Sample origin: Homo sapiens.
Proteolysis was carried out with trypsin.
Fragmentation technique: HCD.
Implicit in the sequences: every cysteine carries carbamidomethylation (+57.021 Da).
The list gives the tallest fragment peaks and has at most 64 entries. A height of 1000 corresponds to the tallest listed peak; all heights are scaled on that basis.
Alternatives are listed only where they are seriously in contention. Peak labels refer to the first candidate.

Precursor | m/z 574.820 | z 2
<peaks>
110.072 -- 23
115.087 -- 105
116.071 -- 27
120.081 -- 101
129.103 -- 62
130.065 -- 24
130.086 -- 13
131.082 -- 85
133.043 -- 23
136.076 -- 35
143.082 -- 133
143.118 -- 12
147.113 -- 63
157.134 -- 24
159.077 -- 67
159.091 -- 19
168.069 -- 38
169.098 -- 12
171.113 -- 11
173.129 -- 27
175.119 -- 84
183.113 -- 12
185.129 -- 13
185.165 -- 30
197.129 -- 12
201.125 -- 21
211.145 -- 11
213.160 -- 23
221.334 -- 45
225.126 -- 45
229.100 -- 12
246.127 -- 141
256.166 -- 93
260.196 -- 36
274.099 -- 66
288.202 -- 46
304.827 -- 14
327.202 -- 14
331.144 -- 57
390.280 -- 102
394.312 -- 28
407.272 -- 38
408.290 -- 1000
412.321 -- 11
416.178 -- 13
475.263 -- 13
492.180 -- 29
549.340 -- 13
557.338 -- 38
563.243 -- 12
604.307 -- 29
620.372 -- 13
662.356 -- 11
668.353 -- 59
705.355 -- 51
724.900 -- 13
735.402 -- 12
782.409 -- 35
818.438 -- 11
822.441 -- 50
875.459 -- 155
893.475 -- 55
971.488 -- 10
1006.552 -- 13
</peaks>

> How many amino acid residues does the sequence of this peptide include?
It contains 11 residues.

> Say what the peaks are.
147.11 is y1, 260.20 is y2, 549.34 is y5, 620.37 is y6, 735.40 is y7, 822.44 is y8, 893.48 is y9, 1006.55 is y10, 143.08 is b1, 256.17 is b2, 327.20 is b3, 129.10 is y1-18, 130.09 is y1-17, 875.46 is y9-18, 115.09 is a1, 120.08 is imm. F

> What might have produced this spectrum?
(+43.01)-VLASDAAAFLK [99%]